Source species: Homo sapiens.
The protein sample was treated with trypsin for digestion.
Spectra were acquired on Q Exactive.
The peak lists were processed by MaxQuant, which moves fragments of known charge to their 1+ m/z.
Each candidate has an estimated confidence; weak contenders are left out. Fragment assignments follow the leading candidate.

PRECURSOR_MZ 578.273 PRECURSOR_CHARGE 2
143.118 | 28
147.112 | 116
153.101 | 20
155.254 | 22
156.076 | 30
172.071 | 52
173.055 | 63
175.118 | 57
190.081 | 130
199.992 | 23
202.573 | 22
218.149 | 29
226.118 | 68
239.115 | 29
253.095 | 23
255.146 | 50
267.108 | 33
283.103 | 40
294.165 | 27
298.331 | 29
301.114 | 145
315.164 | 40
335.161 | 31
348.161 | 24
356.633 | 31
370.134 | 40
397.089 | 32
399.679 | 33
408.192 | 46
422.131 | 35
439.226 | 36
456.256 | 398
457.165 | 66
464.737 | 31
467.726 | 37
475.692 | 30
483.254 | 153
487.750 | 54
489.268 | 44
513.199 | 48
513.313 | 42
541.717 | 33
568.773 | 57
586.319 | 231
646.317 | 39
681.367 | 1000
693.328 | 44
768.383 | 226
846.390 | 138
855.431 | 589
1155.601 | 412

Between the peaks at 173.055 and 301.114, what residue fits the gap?
The residue mass of glutamine (Q) is 128.059, which matches the gap of 128.059.

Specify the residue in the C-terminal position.
R (arginine).

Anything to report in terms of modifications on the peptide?
Modifications to report: none.

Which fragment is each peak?
173.055 [b2]; 175.118 [y1]; 226.118 [int PQ]; 255.146 [y2-NH3]; 283.103 [b3-H2O]; 301.114 [b3]; 370.134 [b4-H2O]; 439.226 [y4-NH3]; 456.256 [y4]; 457.165 [b5-H2O]; 681.367 [y6]; 855.431 [y8]

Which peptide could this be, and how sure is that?
1. DGQSSPQPSPR: 99%

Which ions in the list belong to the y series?
y1, y4, y6 and y8.

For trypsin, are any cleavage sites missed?
No site was missed.

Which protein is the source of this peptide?
F-actin-uncapping protein LRRC16A (CARMIL1, Q5VZK9), residues 1311 to 1321.

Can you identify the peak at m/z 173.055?
mz=173.055; ion=b2; description=the first 2 residues (DG), charge 1+